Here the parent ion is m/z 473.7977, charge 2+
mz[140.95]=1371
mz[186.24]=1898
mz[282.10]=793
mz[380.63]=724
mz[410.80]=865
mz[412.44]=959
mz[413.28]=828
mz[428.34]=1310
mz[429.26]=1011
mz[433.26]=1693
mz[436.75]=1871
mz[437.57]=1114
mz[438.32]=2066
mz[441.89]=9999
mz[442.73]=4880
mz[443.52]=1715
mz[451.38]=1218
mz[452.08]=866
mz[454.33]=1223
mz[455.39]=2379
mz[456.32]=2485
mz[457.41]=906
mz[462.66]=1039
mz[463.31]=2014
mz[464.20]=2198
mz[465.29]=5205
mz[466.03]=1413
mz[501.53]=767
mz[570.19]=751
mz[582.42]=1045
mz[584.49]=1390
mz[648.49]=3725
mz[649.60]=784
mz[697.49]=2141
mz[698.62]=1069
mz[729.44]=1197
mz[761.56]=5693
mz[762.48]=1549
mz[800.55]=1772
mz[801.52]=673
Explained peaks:
y(5): 501.53
y(6) +M[+15.9949]: 648.49
y(7) +L: 761.56
b(1) +[+57.0215]-K: 186.24
b(6): 729.44
b(7) +A: 800.55
b(3)-H2O: 428.34
p-H2O++: 465.29
y(6) M+1: 649.60
y(7) M+1: 762.48
b(7) M+1: 801.52
Peptide candidates: {"[+57.0215]-KLM[+15.9949]VALAK": "leaning, 80%", "K[+57.0215]LM[+15.9949]VALAK": "doubtful, 10%"}
Protein: Annexin A2 (Anxa2, P07356)
Observed mass: 945.581 Da

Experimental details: The biological source of the sample is Mus musculus. Sample details: run type: fraction series; material: bone marrow-derived macrophage conditioned medium; medium: serum-free medium; time: 24 hours culture; extract: SDS-PAGE gel slices, in-gel trypsin digest. The digesting enzyme was trypsin. Data acquired on LTQ Orbitrap. The fragment scans are low resolution (about ±0.5 m/z).